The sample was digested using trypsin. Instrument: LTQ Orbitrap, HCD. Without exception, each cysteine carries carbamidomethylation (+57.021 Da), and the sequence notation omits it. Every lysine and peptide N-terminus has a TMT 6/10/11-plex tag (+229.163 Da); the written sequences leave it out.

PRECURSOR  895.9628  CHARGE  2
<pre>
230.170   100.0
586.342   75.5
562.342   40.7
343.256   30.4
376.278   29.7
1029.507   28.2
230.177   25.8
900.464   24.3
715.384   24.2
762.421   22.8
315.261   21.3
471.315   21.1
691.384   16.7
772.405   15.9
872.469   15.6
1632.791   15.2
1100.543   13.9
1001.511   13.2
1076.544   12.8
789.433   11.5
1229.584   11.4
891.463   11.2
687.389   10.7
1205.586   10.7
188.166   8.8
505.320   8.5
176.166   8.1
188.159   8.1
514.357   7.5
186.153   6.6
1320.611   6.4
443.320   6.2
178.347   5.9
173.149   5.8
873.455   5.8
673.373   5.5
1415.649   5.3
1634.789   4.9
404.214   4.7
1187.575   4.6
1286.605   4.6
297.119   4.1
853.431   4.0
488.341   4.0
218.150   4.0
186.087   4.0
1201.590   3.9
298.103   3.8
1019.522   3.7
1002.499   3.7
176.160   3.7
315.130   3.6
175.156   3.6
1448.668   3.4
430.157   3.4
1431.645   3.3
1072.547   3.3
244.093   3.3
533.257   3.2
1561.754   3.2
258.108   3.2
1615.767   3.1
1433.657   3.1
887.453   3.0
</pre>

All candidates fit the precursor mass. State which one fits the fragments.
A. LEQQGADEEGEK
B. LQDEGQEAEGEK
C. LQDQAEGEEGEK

Answer: B

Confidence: 99%
Labelled peaks:
376.278	y1 +K
505.320	y2 +E
562.342	y3 +G
691.384	y4 +E
762.421	y5 +A
891.463	y6 +E
1019.522	y7 +Q
1076.544	y8 +G
1205.586	y9 +E
1320.611	y10 +D
1448.668	y11 +Q
343.256	b1 +L
471.315	b2 +Q
586.342	b3 +D
715.384	b4 +E
772.405	b5 +G
900.464	b6 +Q
1029.507	b7 +E
1100.543	b8 +A
1229.584	b9 +E
1286.605	b10 +G
1415.649	b11 +E
673.373	y4-H2O
873.455	y6-H2O
1001.511	y7-H2O
1002.499	y7-NH3
1187.575	y9-H2O
1431.645	y11-NH3
315.261	a1
443.320	a2
687.389	a4
872.469	a6
1072.547	a8
1201.590	a9
887.453	parent-NH3++
186.087	int. GQ
244.093	int. QD
258.108	int. QE
297.119	int. EGQ-H2O
315.130	int. EGQ
430.157	int. QDEG
230.170	tag ion